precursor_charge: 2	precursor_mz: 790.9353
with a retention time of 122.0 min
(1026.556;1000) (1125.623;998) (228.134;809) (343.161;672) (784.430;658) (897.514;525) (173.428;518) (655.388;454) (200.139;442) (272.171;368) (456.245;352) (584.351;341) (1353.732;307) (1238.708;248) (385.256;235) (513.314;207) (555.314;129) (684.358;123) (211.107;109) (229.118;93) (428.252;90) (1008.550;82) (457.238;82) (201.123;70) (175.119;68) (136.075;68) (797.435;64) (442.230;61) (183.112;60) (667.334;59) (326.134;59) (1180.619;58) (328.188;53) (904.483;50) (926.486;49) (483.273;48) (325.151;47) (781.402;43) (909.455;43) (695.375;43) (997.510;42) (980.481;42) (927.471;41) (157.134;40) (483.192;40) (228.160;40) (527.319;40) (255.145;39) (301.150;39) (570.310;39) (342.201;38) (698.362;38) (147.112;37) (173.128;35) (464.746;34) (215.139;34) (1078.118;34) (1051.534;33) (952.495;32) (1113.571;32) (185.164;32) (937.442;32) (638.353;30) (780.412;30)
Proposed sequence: NLDIVELEAAQLPR
Confidence: 50%
Could also be: NLDIVELEAAQIPR, 50%
Neutral mass: 1579.856 Da
Fragment assignments (first sequence): 175.119 y1, 272.171 y2, 385.256 y3, 513.314 y4, 584.351 y5, 655.388 y6, 784.430 y7, 897.514 y8, 1026.556 y9, 1125.623 y10, 1238.708 y11, 1353.732 y12, 228.134 b2, 343.161 b3, 456.245 b4, 555.314 b5, 684.358 b6, 797.435 b7, 926.486 b8, 997.510 b9, 255.145 y2-NH3, 1008.550 y9-H2O, 211.107 b2-NH3, 325.151 b3-H2O, 326.134 b3-NH3, 667.334 b6-NH3, 780.412 b7-NH3, 909.455 b8-NH3, 1051.534 b10-NH3, 200.139 a2, 428.252 a4, 527.319 a5, 201.123 LD-CO internal, 229.118 LD internal, 328.188 DIV internal, 342.201 LDI internal

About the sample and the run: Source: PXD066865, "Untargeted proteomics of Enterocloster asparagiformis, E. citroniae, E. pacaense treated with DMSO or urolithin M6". Sample details: material: cell lysate; treatment: vehicle (DMSO); time: 4 h. The protease here was trypsin. Instrument: Orbitrap Fusion.